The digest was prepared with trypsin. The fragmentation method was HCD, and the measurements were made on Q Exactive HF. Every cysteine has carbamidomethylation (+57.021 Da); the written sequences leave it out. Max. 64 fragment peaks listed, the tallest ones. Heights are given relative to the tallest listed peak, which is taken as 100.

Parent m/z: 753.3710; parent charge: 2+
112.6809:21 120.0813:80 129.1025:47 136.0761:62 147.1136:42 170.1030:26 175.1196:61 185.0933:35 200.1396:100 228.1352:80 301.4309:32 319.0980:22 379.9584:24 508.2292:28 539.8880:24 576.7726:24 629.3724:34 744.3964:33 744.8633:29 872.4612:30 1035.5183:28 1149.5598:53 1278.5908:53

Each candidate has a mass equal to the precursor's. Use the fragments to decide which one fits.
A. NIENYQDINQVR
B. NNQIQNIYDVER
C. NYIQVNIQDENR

A: NIENYQDINQVR.

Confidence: confident, 99%
Peak assignments: 200.1396 -> a2, 228.1352 -> b2, 136.0761 -> Imm-Y, 175.1196 -> y1, 1149.5598 -> y9, 1278.5908 -> y10, 629.3724 -> y5, 744.3964 -> y6, 872.4612 -> y7, 744.8633 -> parent-NH3^2+, 1035.5183 -> y8